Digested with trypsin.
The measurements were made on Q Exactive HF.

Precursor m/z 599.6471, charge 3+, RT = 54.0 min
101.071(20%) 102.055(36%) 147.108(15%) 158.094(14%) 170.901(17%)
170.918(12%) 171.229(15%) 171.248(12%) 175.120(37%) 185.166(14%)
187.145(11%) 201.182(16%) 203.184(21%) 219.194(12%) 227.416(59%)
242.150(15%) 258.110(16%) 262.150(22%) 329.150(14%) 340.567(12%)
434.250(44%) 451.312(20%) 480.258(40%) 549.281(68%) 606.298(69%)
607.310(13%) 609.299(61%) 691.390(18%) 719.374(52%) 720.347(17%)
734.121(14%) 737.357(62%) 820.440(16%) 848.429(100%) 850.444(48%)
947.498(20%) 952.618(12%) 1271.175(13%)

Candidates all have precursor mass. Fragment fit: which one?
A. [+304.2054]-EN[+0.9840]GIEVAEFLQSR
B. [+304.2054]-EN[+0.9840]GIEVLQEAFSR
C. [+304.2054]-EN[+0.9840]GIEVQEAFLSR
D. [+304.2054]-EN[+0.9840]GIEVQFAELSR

Chosen: B ([+304.2054]-EN[+0.9840]GIEVLQEAFSR).

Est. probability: 99%
Peak annotations:
| m/z | ion |
|---|---|
| 101.071 | imm Q |
| 102.055 | imm E |
| 158.094 | y1-17 |
| 175.120 | y1 |
| 242.150 | int LQ |
| 258.110 | int QE |
| 262.150 | y2 |
| 434.250 | b1 |
| 480.258 | y4 |
| 549.281 | b2 |
| 606.298 | b3 |
| 609.299 | y5 |
| 691.390 | a4 |
| 719.374 | b4 |
| 737.357 | y6 |
| 820.440 | a5 |
| 848.429 | b5 |
| 850.444 | y7 |
| 947.498 | b6 |